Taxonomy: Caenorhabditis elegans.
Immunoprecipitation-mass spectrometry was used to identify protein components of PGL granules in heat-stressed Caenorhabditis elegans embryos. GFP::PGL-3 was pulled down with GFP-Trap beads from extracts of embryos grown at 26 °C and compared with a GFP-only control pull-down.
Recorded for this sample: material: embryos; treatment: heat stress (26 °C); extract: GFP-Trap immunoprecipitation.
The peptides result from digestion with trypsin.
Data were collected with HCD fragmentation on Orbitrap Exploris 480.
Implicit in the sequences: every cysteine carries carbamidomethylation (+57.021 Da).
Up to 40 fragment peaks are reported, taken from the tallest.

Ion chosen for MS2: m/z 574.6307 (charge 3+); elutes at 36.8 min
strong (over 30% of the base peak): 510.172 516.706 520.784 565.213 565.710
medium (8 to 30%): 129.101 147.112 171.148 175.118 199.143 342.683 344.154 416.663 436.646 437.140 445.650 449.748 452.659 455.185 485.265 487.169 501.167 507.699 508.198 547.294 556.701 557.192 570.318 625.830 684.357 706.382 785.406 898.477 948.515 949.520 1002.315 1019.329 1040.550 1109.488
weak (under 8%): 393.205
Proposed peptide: [-18.0106]-ETNQQVAALTHQMIR
Est. probability: 0.65
Could also be: something else 0.35
Precursor neutral mass: 1720.870 Da
Labelled peaks: 175.118 y(1); 547.294 y(4); 684.357 y(5); 342.683 y(5)++; 785.406 y(6); 393.205 y(6)++; 898.477 y(7); 449.748 y(7)++; 485.265 y(8)++; 1040.550 y(9); 520.784 y(9)++; 570.318 y(10)++; 455.185 b(4); 625.830 y(11)-NH3++; 344.154 internal TNQ